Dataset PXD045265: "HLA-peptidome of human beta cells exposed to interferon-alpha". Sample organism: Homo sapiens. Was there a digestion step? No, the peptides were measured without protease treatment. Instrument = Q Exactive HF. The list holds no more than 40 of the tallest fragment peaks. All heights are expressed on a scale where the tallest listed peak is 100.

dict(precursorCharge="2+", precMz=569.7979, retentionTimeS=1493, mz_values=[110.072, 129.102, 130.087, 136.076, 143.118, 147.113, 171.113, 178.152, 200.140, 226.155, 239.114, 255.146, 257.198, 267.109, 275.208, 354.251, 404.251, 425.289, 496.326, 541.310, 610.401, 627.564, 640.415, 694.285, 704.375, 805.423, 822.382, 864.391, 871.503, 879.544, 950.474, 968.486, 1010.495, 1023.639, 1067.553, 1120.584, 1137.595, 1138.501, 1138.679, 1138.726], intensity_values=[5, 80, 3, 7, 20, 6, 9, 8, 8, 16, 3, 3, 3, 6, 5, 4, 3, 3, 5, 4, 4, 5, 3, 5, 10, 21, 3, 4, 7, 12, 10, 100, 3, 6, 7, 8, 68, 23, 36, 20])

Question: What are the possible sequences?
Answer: AVYTYHEKK (0.99)

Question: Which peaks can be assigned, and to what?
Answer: 147.113 = y1 +K | 275.208 = y2 +K | 404.251 = y3 +E | 541.310 = y4 +H | 704.375 = y5 +Y | 805.423 = y6 +T | 968.486 = y7 +Y | 1067.553 = y8 +V | 171.113 = b2 +AV | 864.391 = b7 | 129.102 = y1-18 | 130.087 = y1-17 | 257.198 = y2-18 | 950.474 = y7-18 | 143.118 = a2 | 110.072 = Imm-H | 136.076 = Imm-Y

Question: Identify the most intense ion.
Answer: m/z 968.486, ion y7, the last 7 residues (YTYHEKK), charge 1+.

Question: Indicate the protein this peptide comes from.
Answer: Nitric oxide synthase-interacting protein (NOSIP, Q9Y314), residues 12 to 20.

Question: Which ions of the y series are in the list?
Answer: y1, y2, y3, y4, y5, y6, y7 and y8.

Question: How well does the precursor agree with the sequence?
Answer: With a calculated m/z of 569.7982, the error comes to -0.5 ppm.